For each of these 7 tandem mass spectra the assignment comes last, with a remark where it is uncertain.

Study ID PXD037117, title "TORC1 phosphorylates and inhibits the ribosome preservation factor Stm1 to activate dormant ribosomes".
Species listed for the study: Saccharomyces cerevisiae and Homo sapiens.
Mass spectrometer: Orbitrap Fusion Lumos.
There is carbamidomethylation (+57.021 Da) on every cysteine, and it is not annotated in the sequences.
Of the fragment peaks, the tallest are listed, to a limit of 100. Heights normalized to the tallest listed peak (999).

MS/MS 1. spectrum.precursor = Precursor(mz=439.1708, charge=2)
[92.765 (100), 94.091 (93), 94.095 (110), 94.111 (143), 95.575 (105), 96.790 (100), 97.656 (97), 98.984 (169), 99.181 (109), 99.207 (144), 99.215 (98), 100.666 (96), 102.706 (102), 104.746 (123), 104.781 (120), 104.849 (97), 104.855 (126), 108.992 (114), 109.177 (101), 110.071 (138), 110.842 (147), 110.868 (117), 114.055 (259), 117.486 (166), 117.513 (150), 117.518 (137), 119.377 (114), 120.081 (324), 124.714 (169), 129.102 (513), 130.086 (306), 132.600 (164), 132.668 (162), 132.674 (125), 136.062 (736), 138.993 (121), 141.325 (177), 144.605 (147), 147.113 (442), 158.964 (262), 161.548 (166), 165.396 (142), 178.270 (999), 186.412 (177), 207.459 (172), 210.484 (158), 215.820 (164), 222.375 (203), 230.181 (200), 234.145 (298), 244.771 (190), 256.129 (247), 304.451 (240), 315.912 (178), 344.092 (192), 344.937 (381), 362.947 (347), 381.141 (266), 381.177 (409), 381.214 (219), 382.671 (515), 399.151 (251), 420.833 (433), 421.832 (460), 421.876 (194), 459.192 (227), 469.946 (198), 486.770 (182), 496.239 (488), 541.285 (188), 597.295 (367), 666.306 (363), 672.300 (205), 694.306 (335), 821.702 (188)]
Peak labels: 147.11: y(1)+, 234.15: y(2)+, 381.21: y(3)+, 496.24: y(4)+, 597.30: y(5)+, 114.06: b(1)+, 129.10: y(1)-H2O+, 130.09: y(1)-NH3+, 666.31: y(6)-H3PO4+, 399.15: b(4)-H3PO4+, 120.08: immonium F
Interpretation: (+42.01)-AS(+79.97)TDFSK
Estimated confidence: 85%
Not ruled out: (+42.01)-AST(+79.97)DFSK, 10%
Modified residues: acetylation on the N-terminus and phosphorylation on S2
Measured neutral mass: 876.327 Da

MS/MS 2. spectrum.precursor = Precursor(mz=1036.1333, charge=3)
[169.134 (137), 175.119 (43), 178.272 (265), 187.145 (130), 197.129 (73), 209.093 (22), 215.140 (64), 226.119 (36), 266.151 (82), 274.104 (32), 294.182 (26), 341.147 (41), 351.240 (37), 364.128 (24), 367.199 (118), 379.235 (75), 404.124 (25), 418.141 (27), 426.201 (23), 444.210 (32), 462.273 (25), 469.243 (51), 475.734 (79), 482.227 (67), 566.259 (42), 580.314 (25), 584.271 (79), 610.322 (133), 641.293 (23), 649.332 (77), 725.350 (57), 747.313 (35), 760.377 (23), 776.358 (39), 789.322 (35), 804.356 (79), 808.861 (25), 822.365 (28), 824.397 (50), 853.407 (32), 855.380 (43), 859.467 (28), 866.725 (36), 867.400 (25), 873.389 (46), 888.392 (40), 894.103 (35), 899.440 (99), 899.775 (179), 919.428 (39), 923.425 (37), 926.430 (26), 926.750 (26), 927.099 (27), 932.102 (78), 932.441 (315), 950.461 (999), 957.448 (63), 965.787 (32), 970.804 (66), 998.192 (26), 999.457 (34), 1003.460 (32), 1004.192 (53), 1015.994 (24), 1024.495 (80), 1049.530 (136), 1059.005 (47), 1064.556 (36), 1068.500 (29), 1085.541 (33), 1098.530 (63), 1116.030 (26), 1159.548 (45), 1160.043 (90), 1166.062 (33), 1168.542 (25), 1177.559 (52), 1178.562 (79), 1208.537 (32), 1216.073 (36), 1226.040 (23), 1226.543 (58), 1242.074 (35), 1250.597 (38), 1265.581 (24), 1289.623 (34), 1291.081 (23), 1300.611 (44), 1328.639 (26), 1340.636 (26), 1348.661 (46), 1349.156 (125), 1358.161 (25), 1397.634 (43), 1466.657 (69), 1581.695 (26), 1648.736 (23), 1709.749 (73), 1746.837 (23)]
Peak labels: 367.20: y(3)+, 482.23: y(4)+, 610.32: y(5)+, 725.35: y(6)+, 853.41: y(7)+, 950.46: y(8)+, 475.73: y(8)++, 1049.53: y(9)+, 1178.56: y(10)+, 1466.66: y(12)+, 1581.70: y(13)+, 1709.75: y(15)+, 855.38: y(15)++, 919.43: y(16)++, 1024.50: y(18)++, 1208.54: y(21)++, 215.14: b(2)+, 1059.01: y(19)-H3PO4++, 1116.03: y(20)-H3PO4++, 1159.55: y(21)-H3PO4++, 197.13: b(2)-H2O+, 294.18: b(3)-H2O+, 187.15: a(2)+, 226.12: internal-PQ, 341.15: internal-PQD, 364.13: internal-PVS(+79.97), 404.12: internal-DCQ, 418.14: internal-CQE, 469.24: internal-PQDK, 584.27: internal-PQDKD, 641.29: internal-PQDKDG, 1160.04: y(21)-H3PO4++ M+1
Interpretation: LTPVS(+79.97)LSNS(+79.97)PIKGADCQEVPQDKDGYK
Estimated confidence: 65%
Not ruled out: LT(+79.97)PVSLSNS(+79.97)PIKGADCQEVPQDKDGYK, 30%
Measured neutral mass: 3105.378 Da

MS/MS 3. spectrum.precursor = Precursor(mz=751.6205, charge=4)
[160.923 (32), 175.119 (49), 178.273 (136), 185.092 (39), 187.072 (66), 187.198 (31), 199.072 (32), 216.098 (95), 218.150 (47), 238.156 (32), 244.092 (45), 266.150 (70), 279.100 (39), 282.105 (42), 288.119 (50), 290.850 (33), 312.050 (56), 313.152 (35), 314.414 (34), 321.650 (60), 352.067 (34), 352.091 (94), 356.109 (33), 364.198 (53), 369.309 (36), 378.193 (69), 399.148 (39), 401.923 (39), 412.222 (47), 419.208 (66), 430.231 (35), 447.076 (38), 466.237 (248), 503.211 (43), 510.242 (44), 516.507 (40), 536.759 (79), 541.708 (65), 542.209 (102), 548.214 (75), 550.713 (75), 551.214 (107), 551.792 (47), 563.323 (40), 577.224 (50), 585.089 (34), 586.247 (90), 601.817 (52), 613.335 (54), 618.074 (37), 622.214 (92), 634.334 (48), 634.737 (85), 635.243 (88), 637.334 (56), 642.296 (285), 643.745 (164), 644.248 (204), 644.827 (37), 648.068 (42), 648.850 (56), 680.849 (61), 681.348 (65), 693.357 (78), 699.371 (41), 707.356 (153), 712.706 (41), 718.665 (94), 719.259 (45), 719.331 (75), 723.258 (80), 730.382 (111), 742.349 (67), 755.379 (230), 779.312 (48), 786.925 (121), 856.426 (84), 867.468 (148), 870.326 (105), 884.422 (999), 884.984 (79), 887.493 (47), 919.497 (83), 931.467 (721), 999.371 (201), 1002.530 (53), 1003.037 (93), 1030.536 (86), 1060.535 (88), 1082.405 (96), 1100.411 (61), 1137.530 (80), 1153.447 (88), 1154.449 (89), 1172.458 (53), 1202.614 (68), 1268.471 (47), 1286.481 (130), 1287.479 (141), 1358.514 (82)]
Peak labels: 175.12: y(1)+, 419.21: y(3)+, 634.33: y(5)+, 931.47: y(8)+, 466.24: y(8)++, 1030.54: y(9)+, 1202.61: y(11)+, 601.82: y(11)++, 637.33: y(12)++, 680.85: y(13)++, 730.38: y(14)++, 786.93: y(15)++, 884.98: y(17)++, 1060.54: y(20)++, 707.36: y(20)+++, 642.30: b(5)+, 321.65: b(5)++, 755.38: b(6)+, 378.19: b(6)++, 884.42: b(7)+, 699.37: y(6)-CH4SO+, 867.47: y(8)-CH4SO+, 648.85: y(13)-CH4SO++, 919.50: y(18)-H3PO4++, 510.24: b(4)-H2O+, 1137.53: b(10)-H3PO4+, 856.43: a(7)+, 185.09: internal-PS, 216.10: internal-NE-CO, 244.09: internal-NE, 288.12: internal-AES, 352.09: internal-PSS(+79.97), 548.21: internal-PSS(+79.97)PV, 681.35: y(13)++ M+1
Interpretation: RNEQNLEPSS(+79.97)PVLVSATAVPAESKPM(+15.99)R
Estimated confidence: 95%
Not ruled out: RNEQNLEPS(+79.97)SPVLVSATAVPAESKPM(+15.99)R, 5%
Modified residues: phosphorylation on S10 and oxidation on M26
Measured neutral mass: 3002.453 Da

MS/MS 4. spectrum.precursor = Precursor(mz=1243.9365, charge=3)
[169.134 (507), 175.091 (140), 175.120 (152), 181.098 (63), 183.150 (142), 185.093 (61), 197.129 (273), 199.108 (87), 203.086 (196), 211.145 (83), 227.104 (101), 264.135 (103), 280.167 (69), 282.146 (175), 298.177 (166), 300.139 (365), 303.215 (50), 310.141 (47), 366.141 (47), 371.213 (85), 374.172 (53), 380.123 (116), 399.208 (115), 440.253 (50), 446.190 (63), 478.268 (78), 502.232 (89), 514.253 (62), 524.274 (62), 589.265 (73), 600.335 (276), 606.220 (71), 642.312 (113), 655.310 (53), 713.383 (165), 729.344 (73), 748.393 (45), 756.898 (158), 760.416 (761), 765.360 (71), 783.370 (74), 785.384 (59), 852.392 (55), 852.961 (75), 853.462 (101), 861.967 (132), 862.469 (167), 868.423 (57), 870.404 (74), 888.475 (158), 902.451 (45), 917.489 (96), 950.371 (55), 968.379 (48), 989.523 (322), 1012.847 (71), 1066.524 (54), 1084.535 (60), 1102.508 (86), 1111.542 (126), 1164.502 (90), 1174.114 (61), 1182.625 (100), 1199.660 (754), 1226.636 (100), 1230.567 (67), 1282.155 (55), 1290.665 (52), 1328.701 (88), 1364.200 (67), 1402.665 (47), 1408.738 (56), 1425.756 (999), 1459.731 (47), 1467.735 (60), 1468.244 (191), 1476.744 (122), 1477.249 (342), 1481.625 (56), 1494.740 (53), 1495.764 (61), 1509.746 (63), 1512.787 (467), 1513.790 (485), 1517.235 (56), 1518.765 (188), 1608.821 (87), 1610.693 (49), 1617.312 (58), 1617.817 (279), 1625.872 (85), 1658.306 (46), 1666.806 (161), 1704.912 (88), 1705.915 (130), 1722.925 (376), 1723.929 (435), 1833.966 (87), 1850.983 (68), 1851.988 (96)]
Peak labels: 175.12: y(1)+, 303.22: y(2)+, 760.42: y(6)+, 888.48: y(7)+, 989.52: y(8)+, 1199.66: y(10)+, 600.34: y(10)++, 1328.70: y(11)+, 1425.76: y(12)+, 713.38: y(12)++, 1512.79: y(13)+, 756.90: y(13)++, 1625.87: y(14)+, 1722.93: y(15)+, 861.97: y(15)++, 1850.98: y(16)+, 1182.63: y(21)++, 203.09: b(2)+, 300.14: b(3)+, 399.21: b(4)+, 1408.74: y(12)-NH3+, 1495.76: y(13)-NH3+, 1704.91: y(15)-H2O+, 1705.92: y(15)-NH3+, 852.96: y(15)-H2O++, 853.46: y(15)-NH3++, 1833.97: y(16)-NH3+, 917.49: y(16)-NH3++, 1174.11: y(21)-NH3++, 1467.74: y(26)-H3PO4++, 1617.31: y(29)-H3PO4++, 1666.81: b(16)-H3PO4+, 175.09: a(2)+, 371.21: a(4)+, 169.13: internal-PV-CO, 181.10: internal-PT-H2O, 183.15: internal-PI-CO, 185.09: internal-SP, 197.13: internal-PV, 199.11: internal-PT, 211.15: internal-PI, 227.10: internal-PE, 280.17: internal-VPT-H2O, 298.18: internal-VPT, 374.17: internal-PEF, 440.25: internal-PITQ, 446.19: internal-TTDQ, 502.23: internal-PEFQ, 514.25: internal-PVTTD, 524.27: internal-PISPE, 642.31: internal-PVTTDQ, 862.47: y(15)++ M+1, 1468.24: y(26)-H3PO4++ M+1, 1513.79: y(13)+ M+1, 1723.93: y(15)+ M+1, 1851.99: y(16)+ M+1
Interpretation: AMPVPTTPEFQS(+79.97)PVTTDQPISPEPITQPSCIKR
Estimated confidence: 55%
Not ruled out: AMPVPTT(+79.97)PEFQSPVTTDQPISPEPITQPSCIKR, 30%; AMPVPT(+79.97)TPEFQSPVTTDQPISPEPITQPSCIKR, 5%
Measured neutral mass: 3728.788 Da

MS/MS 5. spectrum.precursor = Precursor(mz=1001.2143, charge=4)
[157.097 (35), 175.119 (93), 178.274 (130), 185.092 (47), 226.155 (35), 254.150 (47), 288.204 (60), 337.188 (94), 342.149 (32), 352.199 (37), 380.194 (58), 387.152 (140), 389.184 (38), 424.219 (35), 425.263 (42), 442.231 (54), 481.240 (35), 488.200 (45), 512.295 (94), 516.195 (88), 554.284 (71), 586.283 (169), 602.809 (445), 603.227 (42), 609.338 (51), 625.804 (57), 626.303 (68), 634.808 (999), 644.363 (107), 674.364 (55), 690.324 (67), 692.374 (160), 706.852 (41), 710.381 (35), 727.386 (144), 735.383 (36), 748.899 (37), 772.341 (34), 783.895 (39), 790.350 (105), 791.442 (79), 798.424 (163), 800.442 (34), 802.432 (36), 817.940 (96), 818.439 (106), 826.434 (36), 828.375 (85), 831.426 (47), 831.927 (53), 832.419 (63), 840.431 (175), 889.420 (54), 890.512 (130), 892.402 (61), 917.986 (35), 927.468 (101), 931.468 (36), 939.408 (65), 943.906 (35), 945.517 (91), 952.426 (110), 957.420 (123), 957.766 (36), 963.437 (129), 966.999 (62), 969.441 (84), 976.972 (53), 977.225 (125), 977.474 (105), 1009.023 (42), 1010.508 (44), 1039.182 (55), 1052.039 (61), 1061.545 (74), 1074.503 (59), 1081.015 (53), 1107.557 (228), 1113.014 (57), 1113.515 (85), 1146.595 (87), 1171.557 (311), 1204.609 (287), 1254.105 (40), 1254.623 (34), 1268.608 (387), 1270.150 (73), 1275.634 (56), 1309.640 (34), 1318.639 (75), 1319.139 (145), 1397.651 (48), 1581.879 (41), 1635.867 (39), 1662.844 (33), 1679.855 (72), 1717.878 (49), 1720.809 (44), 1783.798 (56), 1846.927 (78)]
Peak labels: 175.12: y(1)+, 288.20: y(2)+, 425.26: y(3)+, 512.30: y(4)+, 727.39: y(6)+, 798.42: y(7)+, 927.47: y(8)+, 1074.50: y(9)+, 1171.56: y(10)+, 586.28: y(10)++, 1268.61: y(11)+, 634.81: y(11)++, 1397.65: y(12)+, 1783.80: y(16)+, 892.40: y(16)++, 1113.01: y(21)++, 889.42: b(15)++, 1010.51: y(9)-CH4SO+, 1107.56: y(10)-CH4SO+, 554.28: y(10)-CH4SO++, 1204.61: y(11)-CH4SO+, 602.81: y(11)-CH4SO++, 625.80: y(11)-H2O++, 690.32: y(12)-H2O++, 1081.02: y(21)-CH4SO++, 380.19: b(4)-H3PO4+, 481.24: b(5)-H3PO4+, 609.34: b(6)-H3PO4+, 790.35: b(7)-H3PO4+, 783.90: b(14)-H3PO4++, 1679.86: b(15)-H3PO4+, 840.43: b(15)-H3PO4++, 967.00: b(18)-H3PO4++, 1254.11: b(24)-H3PO4++, 1318.64: b(25)-H3PO4++, 157.10: internal-GV, 185.09: internal-SP, 254.15: internal-PGV, 342.15: internal-PPM(+15.99), 387.15: internal-PSSD, 442.23: internal-PGVTS, 516.20: internal-PSSDE, 626.30: y(11)-H2O++ M+1, 1113.52: y(21)++ M+1, 1254.62: b(24)-H3PO4++ M+1, 1319.14: b(25)-H3PO4++ M+1
Interpretation: NS(+79.97)PVTKT(+79.97)PPRDLPTIPGVTSPSSDEPPM(+15.99)EASQSHLR
Estimated confidence: 85%
Not ruled out: NS(+79.97)PVTKTPPRDLPT(+79.97)IPGVTSPSSDEPPM(+15.99)EASQSHLR, 10%
Modified residues: phosphorylation on S2, phosphorylation on T7 and oxidation on M28
Measured neutral mass: 4000.828 Da

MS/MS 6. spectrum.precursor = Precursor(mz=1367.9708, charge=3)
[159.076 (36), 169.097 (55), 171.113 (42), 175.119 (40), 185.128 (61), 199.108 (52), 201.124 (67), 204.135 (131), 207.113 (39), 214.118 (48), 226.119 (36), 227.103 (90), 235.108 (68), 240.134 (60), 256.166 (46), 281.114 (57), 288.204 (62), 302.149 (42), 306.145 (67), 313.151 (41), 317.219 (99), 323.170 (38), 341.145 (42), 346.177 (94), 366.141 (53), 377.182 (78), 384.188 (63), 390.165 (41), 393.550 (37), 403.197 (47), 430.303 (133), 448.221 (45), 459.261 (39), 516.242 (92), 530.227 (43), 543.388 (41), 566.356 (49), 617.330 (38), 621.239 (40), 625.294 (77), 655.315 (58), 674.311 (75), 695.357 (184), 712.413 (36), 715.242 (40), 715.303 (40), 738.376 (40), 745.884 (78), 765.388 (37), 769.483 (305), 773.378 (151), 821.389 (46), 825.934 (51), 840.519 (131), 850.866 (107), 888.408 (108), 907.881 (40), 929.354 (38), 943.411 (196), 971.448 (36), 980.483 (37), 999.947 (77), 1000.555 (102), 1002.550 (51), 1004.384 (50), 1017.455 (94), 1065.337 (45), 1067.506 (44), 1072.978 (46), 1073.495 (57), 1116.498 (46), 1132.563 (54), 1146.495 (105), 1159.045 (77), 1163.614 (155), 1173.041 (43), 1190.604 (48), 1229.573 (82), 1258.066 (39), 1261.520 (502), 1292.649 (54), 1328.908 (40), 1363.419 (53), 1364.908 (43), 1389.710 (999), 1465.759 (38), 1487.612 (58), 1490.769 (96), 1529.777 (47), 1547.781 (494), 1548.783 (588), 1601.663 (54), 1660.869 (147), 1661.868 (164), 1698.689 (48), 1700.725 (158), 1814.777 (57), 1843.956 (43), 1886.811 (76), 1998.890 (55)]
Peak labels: 204.14: y(2)+, 317.22: y(3)+, 430.30: y(4)+, 543.39: y(5)+, 769.48: y(7)+, 840.52: y(8)+, 1000.56: y(9)+, 1163.61: y(10)+, 1292.65: y(11)+, 1389.71: y(12)+, 695.36: y(12)++, 1490.77: y(13)+, 745.88: y(13)++, 1547.78: y(14)+, 1660.87: y(15)+, 516.24: b(5)+, 674.31: b(7)+, 773.38: b(8)+, 888.41: b(9)+, 1017.46: b(10)+, 1146.50: b(11)+, 1261.52: b(12)+, 1487.61: b(14)+, 1601.66: b(15)+, 1700.73: b(16)+, 850.87: b(16)++, 1814.78: b(17)+, 907.88: b(17)++, 943.41: b(18)++, 1998.89: b(19)+, 999.95: b(19)++, 1529.78: y(14)-H2O+, 765.39: y(14)-H2O++, 1843.96: y(17)-NH3+, 199.11: b(2)-NH3+, 384.19: b(4)-NH3+, 159.08: internal-SA, 169.10: internal-AP, 171.11: internal-AV, 185.13: internal-AL, 201.12: internal-SI, 214.12: internal-NV, 227.10: internal-PE, 341.15: internal-PEN, 390.17: internal-PEY, 566.36: internal-PEILL, 621.24: internal-PEYCA, 625.29: internal-PENVNA, 1548.78: y(14)+ M+1, 1661.87: y(15)+ M+1
Interpretation: KSANDSAVDEEDPENVNALY(+79.97)SIIGTPEYCAPEILLGK
Estimated confidence: 55%
Not ruled out: KSANDSAVDEEDPENVNALYS(+79.97)IIGTPEYCAPEILLGK, 40%
Measured neutral mass: 4100.891 Da

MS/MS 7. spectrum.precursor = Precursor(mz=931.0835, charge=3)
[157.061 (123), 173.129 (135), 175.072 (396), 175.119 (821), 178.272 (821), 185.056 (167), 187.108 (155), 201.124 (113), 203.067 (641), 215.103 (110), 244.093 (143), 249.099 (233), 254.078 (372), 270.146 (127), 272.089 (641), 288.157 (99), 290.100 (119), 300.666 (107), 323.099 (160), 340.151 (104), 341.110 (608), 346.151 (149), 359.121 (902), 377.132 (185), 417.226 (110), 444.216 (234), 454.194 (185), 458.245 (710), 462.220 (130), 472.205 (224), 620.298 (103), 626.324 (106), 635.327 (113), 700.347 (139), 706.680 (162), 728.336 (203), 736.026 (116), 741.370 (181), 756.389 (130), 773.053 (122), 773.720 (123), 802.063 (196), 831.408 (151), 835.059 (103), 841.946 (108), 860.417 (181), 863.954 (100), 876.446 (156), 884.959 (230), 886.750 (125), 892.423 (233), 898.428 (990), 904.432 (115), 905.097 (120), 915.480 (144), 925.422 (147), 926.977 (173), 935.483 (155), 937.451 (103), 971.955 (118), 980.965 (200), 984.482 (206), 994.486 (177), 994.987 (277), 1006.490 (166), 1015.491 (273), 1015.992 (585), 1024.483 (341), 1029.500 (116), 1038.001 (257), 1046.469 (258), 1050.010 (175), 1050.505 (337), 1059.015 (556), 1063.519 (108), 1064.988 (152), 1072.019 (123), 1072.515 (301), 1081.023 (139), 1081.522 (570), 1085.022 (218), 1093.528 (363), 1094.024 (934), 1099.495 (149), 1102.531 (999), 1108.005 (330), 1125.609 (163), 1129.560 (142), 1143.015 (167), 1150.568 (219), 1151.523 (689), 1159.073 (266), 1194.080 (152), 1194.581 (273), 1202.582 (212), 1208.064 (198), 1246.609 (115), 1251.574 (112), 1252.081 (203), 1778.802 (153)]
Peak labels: 175.12: y(1)+, 300.67: y(5)++, 915.48: y(8)+, 458.25: y(8)++, 984.48: y(17)++, 1108.01: y(19)++, 1151.52: y(20)++, 1208.06: y(21)++, 203.07: b(2)+, 290.10: b(3)+, 377.13: b(4)+, 635.33: y(11)-H3PO4++, 756.39: y(13)-H3PO4++, 884.96: y(16)-H3PO4++, 935.48: y(17)-H3PO4++, 1059.02: y(19)-H3PO4++, 1099.50: y(19)-NH3++, 1102.53: y(20)-H3PO4++, 1143.02: y(20)-NH3++, 1159.07: y(21)-H3PO4++, 185.06: b(2)-H2O+, 272.09: b(3)-H2O+, 359.12: b(4)-H2O+, 472.21: b(5)-H2O+, 1778.80: b(17)-H3PO4+, 175.07: a(2)+, 898.43: precursor-H3PO4+++, 173.13: internal-SL-CO, 201.12: internal-SL, 270.15: internal-SSL-H2O, 288.16: internal-SSL
Interpretation: DSSSLSSCTSGILEERS(+79.97)PAFRGPDR
Estimated confidence: 99%
Modified residues: phosphorylation on S17
Measured neutral mass: 2790.229 Da